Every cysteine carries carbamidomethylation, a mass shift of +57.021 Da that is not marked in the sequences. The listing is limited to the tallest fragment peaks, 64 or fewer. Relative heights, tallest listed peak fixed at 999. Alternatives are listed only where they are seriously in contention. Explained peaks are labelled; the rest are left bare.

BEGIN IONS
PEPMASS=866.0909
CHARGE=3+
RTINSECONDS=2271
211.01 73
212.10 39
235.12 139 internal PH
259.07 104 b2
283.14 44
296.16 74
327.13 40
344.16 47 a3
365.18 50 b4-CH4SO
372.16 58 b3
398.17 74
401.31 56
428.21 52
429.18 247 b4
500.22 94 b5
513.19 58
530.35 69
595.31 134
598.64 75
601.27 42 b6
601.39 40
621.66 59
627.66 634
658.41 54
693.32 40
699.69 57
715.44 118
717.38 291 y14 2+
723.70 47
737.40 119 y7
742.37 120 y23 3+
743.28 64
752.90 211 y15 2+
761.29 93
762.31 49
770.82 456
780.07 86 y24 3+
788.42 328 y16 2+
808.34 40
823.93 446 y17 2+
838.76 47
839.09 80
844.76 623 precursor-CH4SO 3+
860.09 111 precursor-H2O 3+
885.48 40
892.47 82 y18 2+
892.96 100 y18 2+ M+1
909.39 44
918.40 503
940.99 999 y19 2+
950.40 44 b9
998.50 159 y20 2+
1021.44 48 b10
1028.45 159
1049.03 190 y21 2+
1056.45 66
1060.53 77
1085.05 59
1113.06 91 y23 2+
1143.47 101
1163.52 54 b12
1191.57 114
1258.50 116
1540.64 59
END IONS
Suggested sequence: (pyro)-QM(ox)IGATDPHAAAPGTIRGDYGVSVGR
Assignment confidence: probable
Chemical formula: C110H174N34O37S
Theoretical neutral mass: 2595.2500 Da
Bond coverage: 12 of 25
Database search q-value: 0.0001
Observed mass: 2595.251 Da

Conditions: Taxon: Synechocystis sp. PCC 6803 substr. GT-I. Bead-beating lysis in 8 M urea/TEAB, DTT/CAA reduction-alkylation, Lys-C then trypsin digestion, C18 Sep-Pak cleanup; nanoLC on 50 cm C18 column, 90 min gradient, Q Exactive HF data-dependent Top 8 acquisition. Conditions of this sample: strain: PCC 6803 substrain GT-I; material: cells; medium: BG-11; setting: turbidostat photobioreactor, artificial day-night light regime, 7% CO2. The sample was digested using trypsin. Fragmentation: HCD; instrument: Q Exactive HF.